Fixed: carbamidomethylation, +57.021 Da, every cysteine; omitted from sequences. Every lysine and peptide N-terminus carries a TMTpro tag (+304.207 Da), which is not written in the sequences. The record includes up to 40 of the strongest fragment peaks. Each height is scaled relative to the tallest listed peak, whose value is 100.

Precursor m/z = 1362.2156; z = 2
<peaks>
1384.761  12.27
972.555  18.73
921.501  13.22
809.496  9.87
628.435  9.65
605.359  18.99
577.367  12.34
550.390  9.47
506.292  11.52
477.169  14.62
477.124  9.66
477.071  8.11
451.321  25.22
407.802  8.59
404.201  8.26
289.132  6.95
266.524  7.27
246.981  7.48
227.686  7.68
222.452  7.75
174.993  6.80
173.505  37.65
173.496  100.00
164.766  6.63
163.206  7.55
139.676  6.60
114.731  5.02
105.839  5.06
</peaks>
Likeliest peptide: NSVTGGTAAFEPSLDYCVVK
Est. probability: 0.90
Not ruled out: nothing close
Modified residues: only the fixed ones; Monoisotopic mass: 2722.4133 Da; Mass error: +1.2 ppm; Explained intensity: 33%; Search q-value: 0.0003; From protein: Multifunctional protein CAD (Cad, B2RQC6); Taxon: Mus musculus; Observed mass: 2722.417 Da; Stretches of unproven order: N1-S2, T4-T7, A8-E11, P12-D15, C17-V18
Peak assignments:
y1	451.321
y2	550.390
y4	809.496
y5	972.555
y9	1384.761
b2	506.292
b3	605.359
b7	921.501
a3	577.367

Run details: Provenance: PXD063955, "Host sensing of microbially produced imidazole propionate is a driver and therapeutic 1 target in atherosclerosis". Source organism: Mus musculus. The proteins were cleaved with trypsin. Fragmentation was carried out by HCD, with Orbitrap Fusion as the instrument.